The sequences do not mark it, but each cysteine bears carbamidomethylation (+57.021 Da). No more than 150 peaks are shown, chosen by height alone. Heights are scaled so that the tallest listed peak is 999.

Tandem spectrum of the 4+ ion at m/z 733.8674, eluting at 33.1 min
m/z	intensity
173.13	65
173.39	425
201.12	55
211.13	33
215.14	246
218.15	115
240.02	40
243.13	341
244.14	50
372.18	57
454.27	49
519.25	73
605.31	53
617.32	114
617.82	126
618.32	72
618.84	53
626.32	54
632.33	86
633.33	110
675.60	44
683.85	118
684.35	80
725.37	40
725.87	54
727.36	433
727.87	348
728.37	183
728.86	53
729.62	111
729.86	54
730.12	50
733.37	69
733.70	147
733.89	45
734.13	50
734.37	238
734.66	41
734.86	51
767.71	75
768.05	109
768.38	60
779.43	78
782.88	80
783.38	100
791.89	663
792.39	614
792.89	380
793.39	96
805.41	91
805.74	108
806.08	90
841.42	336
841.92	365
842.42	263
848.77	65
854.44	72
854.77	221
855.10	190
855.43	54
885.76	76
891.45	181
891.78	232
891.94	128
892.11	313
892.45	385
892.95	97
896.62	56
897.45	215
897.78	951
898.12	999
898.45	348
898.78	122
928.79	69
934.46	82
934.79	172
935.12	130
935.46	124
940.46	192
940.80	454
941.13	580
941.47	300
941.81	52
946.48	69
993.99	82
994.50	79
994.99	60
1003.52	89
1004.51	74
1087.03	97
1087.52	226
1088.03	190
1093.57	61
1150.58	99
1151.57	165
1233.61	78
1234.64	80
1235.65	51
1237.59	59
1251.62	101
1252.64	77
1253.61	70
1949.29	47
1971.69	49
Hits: {"IEEFLKGEGFTVESTGDADKGYVLQ(deam)AK": 0.90}
PTMs: deamidation on Q25
Molecular formula: C131H202N30O46
Source protein: Uncharacterized protein (FEAC_18280, A0A0D8FTL5)
Protein's organism: Ferrimicrobium acidiphilum
Annotation: y15^2 = 791.89 | y15^2 isotope = 792.39 | y26^3 2nd isotope = 941.13 | y26^3 isotope = 940.80 | y14^2 = 727.36 | y15^2 2nd isotope = 792.89 | y16^2 isotope = 841.92 | y14^2 isotope = 727.87 | b2 = 243.13 | y16^2 = 841.42 | y26^3 3rd isotope = 941.47 | y16^2 2nd isotope = 842.42 | a2 = 215.14 | y21^2 isotope = 1087.52 | y25^3 = 897.45 | y26^3 = 940.46 | y21^2 2nd isotope = 1088.03 | y14^2 2nd isotope = 728.37 | b11-H2O^2 isotope = 617.82 | y13^2 = 683.85 | y2 = 218.15 | b11-H2O^2 = 617.32 | prec-NH3^4 = 729.62 | y12^2 = 633.33 | y22^3 isotope = 768.05 | y23^3 isotope = 805.74 | b11 = 1251.62 | y15-NH3^2 = 783.38 | b10 = 1150.58 | y21^2 = 1087.03 | y15^2 3rd isotope = 793.39 | y23^3 = 805.41 | y23^3 2nd isotope = 806.08 | b9 = 1003.52 | b5 = 632.33 | y19^2 = 993.99 | y15-H2O^2 = 782.88 | y13^2 isotope = 684.35 | y19^2 isotope = 994.50 | y7 = 779.43 | b11-H2O = 1233.61 | y22^3 = 767.71 | b4 = 519.25 | y24^3 = 854.44 | b11-H2O^2 2nd isotope = 618.32 | b8 = 946.48 | y10 = 1093.57 | y22^3 2nd isotope = 768.38 | b3 = 372.18 | y2-NH3 = 201.12 | b11^2 = 626.32 | b2 isotope = 244.14 | y8^2 = 454.27

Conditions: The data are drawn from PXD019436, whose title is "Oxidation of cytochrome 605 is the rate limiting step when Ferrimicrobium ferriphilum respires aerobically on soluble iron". Sample source (organism): Ferrimicrobium acidiphilum DSM 19497. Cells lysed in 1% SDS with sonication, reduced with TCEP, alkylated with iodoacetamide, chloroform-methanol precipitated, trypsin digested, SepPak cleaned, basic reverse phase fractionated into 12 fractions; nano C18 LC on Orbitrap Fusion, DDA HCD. Sample details: run type: fraction series; strain: DSM 19497; material: cells; fraction: basic reverse phase fraction 10. Proteins were subjected to digestion with trypsin. The instrument in this experiment was Orbitrap Fusion; ions were fragmented by HCD.